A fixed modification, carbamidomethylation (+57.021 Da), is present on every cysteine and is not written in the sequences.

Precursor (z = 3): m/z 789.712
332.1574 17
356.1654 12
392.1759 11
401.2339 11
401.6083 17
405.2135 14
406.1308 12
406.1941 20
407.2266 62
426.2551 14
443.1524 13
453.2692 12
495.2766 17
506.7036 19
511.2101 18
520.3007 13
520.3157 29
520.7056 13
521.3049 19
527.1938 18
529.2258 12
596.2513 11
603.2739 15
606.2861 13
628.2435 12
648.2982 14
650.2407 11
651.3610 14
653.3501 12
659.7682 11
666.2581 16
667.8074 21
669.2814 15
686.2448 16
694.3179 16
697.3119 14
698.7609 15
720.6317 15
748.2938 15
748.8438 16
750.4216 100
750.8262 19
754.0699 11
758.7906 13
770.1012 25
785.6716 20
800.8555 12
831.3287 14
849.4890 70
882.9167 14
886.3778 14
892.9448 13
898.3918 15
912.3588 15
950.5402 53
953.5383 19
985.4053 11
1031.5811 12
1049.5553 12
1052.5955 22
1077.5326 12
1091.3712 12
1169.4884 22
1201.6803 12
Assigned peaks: y3 (407.2266) | y4 (520.3157) | y5 (651.3610) | y6 (750.4216) | y7 (849.4890) | y8 (950.5402) | b3 (406.1941) | b5 (697.3119) | b9 (1169.4884) | LYQ internal (405.2135)
Putative IDs:
#1 YELYQDQDNFTTVVMLPYK (almost certain, 99%)
Modifications: none
Monoisotopic mass: 2366.1141 Da
Matched intensity: 34%
Backbone bonds with an ion: 9 of 18
Measured neutral mass: 2366.114 Da
Order taken from the database: Y1-L3, Y4-Q5, D6-N9, F10-T11, P17-K19

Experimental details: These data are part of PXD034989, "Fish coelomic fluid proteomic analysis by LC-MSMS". The protease here was trypsin. The experiment used timsTOF Pro as its mass spectrometer.